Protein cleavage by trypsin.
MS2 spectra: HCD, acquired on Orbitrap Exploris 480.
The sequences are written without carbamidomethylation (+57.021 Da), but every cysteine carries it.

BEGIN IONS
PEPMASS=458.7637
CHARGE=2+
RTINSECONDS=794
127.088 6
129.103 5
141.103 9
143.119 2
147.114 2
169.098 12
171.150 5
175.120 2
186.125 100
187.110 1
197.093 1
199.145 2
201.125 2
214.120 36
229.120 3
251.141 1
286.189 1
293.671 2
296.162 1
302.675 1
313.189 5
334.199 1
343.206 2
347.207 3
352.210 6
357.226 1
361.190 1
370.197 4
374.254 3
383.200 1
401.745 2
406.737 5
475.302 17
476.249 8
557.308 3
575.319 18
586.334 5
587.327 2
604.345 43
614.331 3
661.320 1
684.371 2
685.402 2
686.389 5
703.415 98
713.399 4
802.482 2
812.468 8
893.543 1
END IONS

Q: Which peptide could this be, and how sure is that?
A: NVVETARK - high

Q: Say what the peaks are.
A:
129.10  y1-H2O
147.11  y1
171.15  internal-VV-CO
186.13  a2
197.09  b2-NH3
199.15  internal-VV
201.13  internal-VE-CO
214.12  b2
229.12  internal-VE
286.19  y2-NH3
293.67  y5-H2O^2
296.16  b3-NH3
302.68  y5^2
313.19  b3
343.21  y6-H2O^2
352.21  y6^2
357.23  y3-NH3
374.25  y3
401.75  y7^2
475.30  y4
586.33  y5-H2O
604.35  y5
685.40  y6-H2O
686.39  y6-NH3
703.42  y6
802.48  y7

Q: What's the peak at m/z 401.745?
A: m/z 401.745 is assigned as y7^2, that is, the last 7 residues (VVETARK), charge 2+.